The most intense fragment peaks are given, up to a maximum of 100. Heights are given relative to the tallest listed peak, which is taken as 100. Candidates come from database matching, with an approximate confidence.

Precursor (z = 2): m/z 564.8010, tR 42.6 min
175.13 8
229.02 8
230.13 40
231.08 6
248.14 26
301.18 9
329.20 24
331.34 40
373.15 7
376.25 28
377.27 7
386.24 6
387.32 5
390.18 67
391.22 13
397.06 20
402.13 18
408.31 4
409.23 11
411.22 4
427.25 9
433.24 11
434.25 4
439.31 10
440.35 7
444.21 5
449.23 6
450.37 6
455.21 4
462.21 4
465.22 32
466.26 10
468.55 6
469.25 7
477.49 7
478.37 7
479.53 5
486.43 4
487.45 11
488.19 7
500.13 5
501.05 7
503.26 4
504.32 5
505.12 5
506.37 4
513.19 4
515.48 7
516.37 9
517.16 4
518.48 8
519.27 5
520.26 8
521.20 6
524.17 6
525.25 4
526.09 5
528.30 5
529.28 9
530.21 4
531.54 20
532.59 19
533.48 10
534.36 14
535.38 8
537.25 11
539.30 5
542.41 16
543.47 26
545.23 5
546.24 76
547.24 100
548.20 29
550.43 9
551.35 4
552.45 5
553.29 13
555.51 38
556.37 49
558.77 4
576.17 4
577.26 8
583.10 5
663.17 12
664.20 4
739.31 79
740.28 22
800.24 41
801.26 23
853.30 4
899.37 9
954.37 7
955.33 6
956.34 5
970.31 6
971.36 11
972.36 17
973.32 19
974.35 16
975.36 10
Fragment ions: 175.13 (y1 +R) | 390.18 (y3 +NT) | 576.17 (y5 +AD) | 663.17 (y6 +S) | 800.24 (y7 +H) | 329.20 (b1 +[+229.1629]-V) | 553.29 (b3 +HS) | 739.31 (b5 +AD) | 853.30 (b6 +N) | 954.37 (b7 +T) | 373.15 (y3-NH3) | 488.19 (y4-NH3) | 301.18 (a1) | 555.51 (parent-H2O 2+) | 391.22 (y3 13C) | 664.20 (y6 13C) | 740.28 (b5 13C) | 801.26 (y7 13C)
Proposed sequence: [+229.1629]-VHSADNTR, 0.99
Formula: C43[13C]4H78N15[15N]O16; Calculated monoisotopic mass: 1127.5886 Da; Precursor mass error: -1.0 ppm; Explained intensity: 27%; Bonds covered: 6 of 7; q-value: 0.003; Order taken from the database: A4-D5

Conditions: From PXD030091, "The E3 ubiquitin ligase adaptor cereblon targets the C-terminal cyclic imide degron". The study's record names Homo sapiens and Bos taurus. Protein digestion was performed with trypsin. The spectra come from Orbitrap Fusion Lumos, and fragmentation was by CID. Fragments were measured at unit resolution, so match them within 0.5 m/z.